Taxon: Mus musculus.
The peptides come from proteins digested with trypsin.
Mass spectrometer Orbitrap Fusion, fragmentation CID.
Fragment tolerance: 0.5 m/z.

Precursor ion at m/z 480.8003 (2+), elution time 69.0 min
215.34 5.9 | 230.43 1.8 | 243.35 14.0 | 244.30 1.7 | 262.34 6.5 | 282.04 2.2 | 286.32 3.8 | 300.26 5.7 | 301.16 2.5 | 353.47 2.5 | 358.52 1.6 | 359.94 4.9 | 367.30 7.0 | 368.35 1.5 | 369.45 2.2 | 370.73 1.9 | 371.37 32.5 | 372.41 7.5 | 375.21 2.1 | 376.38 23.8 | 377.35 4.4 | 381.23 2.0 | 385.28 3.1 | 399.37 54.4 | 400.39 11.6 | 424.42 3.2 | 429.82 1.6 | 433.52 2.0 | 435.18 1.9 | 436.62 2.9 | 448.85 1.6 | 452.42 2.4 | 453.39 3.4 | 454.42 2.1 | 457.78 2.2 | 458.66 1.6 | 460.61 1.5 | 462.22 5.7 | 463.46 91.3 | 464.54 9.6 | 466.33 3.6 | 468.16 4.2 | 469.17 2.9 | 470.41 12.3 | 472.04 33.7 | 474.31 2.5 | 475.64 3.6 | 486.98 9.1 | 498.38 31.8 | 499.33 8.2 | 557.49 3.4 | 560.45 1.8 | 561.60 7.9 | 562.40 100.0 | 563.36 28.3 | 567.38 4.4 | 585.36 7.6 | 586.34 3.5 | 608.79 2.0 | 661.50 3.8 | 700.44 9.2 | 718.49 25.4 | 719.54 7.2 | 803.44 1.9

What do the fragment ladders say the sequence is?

Taking the precursor at m/z 480.8003 with its charge of 2+, we get a neutral mass of 959.586 Da.

The y ions, taken from the C-terminus, build up from water plus a proton (19.018):
y1 376.38: +357.36 = K(+229.16)
y2 463.46: +87.08 = S
y3 562.40: +98.94 = V
y4 661.50: +99.10 = V
y5 718.49: +56.99 = G
From: last y ion; to: whole peptide (MH+); difference: 242.10 = a gap consistent with E + L/I, or N + Q

b ladder from the N-terminus, baseline proton = 1.007:
b2 243.35: +242.34 = a gap consistent with E + L/I, or N + Q
b3 300.26: +56.91 = G
b4 399.37: +99.11 = V
b5 498.38: +99.01 = V
b6 585.36: +86.98 = S
MH+ minus water minus the last b ion: 357.22 = K(+229.16)

Sequence with mass gaps: (242.34 Da)GVVSK[TMT6plex].

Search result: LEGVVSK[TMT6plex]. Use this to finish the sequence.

- LE: calculated 242.127, observed 242.34
Whole peptide: calculated 959.585 Da, measured 959.586.

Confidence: 99%
Interpreted peaks: y3+ = 562.40, y2+ = 463.46, b4+ = 399.37, p-H2O++ = 472.04, b5+ = 498.38, y3+ isotope = 563.36, y5+ = 718.49, y1+ = 376.38, b2+ = 243.35, a5+ = 470.41, b4+ isotope = 400.39, y2+ isotope = 464.54, y5-H2O+ = 700.44, b5+ isotope = 499.33, b6+ = 585.36, y5+ isotope = 719.54, a2+ = 215.34, b3+ = 300.26, b6-H2O+ = 567.38, y1+ isotope = 377.35, y4+ = 661.50, b6+ isotope = 586.34, b4-H2O+ = 381.23